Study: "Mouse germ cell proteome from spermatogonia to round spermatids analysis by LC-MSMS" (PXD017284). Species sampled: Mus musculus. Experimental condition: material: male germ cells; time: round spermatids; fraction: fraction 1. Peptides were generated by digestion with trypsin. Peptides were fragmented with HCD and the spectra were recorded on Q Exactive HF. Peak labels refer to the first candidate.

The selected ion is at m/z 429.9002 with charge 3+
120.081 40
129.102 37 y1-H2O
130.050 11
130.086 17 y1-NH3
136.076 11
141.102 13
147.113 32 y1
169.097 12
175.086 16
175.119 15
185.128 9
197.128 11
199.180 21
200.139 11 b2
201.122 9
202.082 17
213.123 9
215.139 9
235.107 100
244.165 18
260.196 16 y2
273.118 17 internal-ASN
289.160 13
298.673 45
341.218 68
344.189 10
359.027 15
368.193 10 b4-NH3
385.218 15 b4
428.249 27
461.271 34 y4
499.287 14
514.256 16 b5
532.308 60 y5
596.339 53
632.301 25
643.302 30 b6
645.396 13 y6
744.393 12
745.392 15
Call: KANAEELASNLK
How sure: almost certain
Theoretical neutral mass: 1286.6830 Da | Precursor error: -3.3 ppm | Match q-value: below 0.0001 | Protein: ATP-dependent RNA helicase DDX42 (Ddx42, Q810A7) | Residues: 508-519 | Precursor neutral mass: 1286.679 Da